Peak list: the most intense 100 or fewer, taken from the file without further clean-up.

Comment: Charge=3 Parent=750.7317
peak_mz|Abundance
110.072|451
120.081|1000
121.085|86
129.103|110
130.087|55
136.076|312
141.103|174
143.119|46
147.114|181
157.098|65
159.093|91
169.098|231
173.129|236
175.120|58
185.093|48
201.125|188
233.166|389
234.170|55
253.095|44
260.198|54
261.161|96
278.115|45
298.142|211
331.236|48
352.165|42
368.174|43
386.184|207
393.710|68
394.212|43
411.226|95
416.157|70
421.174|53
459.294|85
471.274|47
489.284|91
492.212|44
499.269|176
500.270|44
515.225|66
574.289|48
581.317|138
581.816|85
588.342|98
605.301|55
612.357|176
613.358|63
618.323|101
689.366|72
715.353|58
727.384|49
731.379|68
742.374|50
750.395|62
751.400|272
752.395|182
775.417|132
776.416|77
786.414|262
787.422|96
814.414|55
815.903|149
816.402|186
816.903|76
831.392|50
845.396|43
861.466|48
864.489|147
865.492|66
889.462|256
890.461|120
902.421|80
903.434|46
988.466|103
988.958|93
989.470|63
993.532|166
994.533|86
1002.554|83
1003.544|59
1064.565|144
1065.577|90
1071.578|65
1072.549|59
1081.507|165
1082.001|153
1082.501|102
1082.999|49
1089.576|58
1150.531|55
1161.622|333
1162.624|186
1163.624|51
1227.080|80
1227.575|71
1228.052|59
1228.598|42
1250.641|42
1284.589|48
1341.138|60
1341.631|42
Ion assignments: Imm-H 110.072, Imm-F 120.081, Imm-F iso1 121.085, y1-H2O 129.103, y1-NH3 130.087, Imm-Y 136.076, int. PA-CO 141.103, y1 147.114, int. SP-CO 157.098, int. PA 169.098, int. LS-CO 173.129, int. SP 185.093, int. LS 201.125, y2 260.198, int. YN 278.115, int. PAE 298.142, y3 331.236, b3-H2O 368.174, b3 386.184, int. PAEL 411.226, int. YEQ 421.174, y4 459.294, a4 471.274, int. YEQA 492.212, b4 499.269, b4 iso1 500.270, int. PAELY 574.289, y10++ 581.317, y10++ iso1 581.816, y5 588.342, b5 612.357, b5 iso1 613.358, b6 775.417, b6 iso1 776.416, a7 861.466, y7 864.489, y7 iso1 865.492, b7 889.462, b7 iso1 890.461, y8 993.532, y8 iso1 994.533, b8 1002.554, y9 1064.565, y9 iso1 1065.577, b9-H2O 1071.578, b9-NH3 1072.549, b9 1089.576, y10 1161.622, y10 iso1 1162.624, y10 iso2 1163.624
Plausible peptides:
* FTHILYNLSPAELYEQAIK - 99%
Mods: none
Mass error: +0.0 ppm
Cleavages seen: 15 of 18
Observed mass: 2249.173 Da

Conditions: Digestion enzyme: trypsin. Precursor fragmentation: HCD.